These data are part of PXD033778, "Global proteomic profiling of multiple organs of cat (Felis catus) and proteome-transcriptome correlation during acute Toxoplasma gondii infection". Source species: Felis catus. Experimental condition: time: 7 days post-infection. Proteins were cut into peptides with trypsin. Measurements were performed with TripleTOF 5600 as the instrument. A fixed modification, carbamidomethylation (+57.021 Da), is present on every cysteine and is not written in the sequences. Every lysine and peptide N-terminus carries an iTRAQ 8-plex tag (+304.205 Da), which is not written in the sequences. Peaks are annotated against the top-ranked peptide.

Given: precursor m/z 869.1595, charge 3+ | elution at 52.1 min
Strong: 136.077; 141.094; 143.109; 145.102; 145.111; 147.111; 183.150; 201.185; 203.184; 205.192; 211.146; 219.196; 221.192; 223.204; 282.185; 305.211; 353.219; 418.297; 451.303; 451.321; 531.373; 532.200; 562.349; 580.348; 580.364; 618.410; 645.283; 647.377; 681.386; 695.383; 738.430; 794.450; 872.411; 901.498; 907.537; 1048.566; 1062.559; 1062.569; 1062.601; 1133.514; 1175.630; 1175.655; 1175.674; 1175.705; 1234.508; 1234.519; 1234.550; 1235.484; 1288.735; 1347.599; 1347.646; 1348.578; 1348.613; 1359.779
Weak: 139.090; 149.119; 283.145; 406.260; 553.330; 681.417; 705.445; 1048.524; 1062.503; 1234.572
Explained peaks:
451.321 y1
580.364 y2
681.417 y3
738.430 y4
901.498 y5
1048.566 y6
418.297 b1
531.373 b2
618.410 b3
705.445 b4
1062.569 b7
1175.655 b8
1288.735 b9
1359.779 b10
562.349 y2-H2O
136.077 immonium Y
305.211 whole tag
Call: IISSNQDLLAVVFYGTEK [0.99]
Modifications: only the fixed ones | Error: -2.2 ppm | Intensity explained: 34% | Backbone bonds with an ion: 14 of 17 | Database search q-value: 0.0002 | Protein match: Ku domain-containing protein (XRCC6, A0ABI7ZAQ7) | Location: 73-90 | Organism: Felis catus | Neutral mass: 2604.457 Da | Order not fixed by the main ion series: N5-D7